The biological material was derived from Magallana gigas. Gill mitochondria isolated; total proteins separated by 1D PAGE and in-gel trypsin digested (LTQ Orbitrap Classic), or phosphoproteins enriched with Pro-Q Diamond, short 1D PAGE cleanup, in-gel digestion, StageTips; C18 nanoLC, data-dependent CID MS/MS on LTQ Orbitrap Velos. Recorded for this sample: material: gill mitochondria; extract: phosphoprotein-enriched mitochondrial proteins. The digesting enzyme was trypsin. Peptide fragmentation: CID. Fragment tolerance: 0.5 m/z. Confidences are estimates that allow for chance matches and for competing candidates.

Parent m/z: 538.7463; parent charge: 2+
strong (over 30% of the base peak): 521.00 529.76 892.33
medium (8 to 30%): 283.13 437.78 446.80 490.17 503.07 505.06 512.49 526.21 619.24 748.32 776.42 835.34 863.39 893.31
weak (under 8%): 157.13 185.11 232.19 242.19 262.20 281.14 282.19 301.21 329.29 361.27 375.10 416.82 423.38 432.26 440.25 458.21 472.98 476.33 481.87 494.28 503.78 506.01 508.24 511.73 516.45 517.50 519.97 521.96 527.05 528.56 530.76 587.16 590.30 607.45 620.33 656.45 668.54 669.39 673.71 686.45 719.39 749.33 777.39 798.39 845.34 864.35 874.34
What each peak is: 529.76 -> prec-H2O 2+, 892.33 -> y_8, 893.31 -> y_8 iso1, 619.24 -> y_5, 748.32 -> y_6, 503.07 -> y_9 2+, 446.80 -> y_8 2+, 490.17 -> y_4, 437.78 -> y_8-H2O 2+, 835.34 -> y_7, 185.11 -> b_2, 845.34 -> b_8, 361.27 -> y_3, 232.19 -> y_2, 458.21 -> b_5, 749.33 -> y_6 iso1, 301.21 -> a_4, 440.25 -> b_5-H2O, 329.29 -> b_4, 620.33 -> y_5 iso1, 242.19 -> b_3, 587.16 -> b_6
Match: ALGSEEEEGR [secure, 99%]
Share of listed intensity explained: 56%
Bond coverage: 8 of 9
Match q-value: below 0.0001
Precursor neutral mass: 1075.478 Da
Order taken from the database: G9-R10